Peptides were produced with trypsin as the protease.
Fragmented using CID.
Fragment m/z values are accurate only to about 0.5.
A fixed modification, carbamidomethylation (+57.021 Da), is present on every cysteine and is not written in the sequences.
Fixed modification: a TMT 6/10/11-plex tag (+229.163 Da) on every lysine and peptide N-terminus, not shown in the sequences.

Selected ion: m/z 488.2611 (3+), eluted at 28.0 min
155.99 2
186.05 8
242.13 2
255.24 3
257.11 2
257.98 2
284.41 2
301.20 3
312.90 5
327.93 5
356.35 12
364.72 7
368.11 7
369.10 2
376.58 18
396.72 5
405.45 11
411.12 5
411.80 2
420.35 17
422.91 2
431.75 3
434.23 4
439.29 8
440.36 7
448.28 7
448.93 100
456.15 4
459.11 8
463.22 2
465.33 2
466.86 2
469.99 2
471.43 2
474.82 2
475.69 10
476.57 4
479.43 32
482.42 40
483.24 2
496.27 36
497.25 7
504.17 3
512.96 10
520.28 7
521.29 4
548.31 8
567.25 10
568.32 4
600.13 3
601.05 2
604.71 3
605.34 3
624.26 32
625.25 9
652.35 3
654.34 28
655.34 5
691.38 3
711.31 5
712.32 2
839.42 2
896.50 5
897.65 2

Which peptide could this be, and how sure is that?
GFGYGQGAGALVH - 0.99

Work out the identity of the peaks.
  255.24 y2
  356.35 b5^2+
  376.58 y8^2+
  405.45 y9^2+
  420.35 b6^2+
  434.23 b2
  439.29 y4
  448.93 b7^2+
  475.69 b8-H2O^2+ or b8-NH3^2+
  482.42 precursor-H2O^3+
  496.27 y5
  497.25 y5 13C
  512.96 b9^2+
  548.31 b10^2+
  567.25 y6
  568.32 y6 13C
  624.26 y7
  625.25 y7 13C
  654.34 b4
  655.34 b4 13C
  711.31 b5
  712.32 b5 13C
  839.42 b6
  896.50 b7
  897.65 b7 13C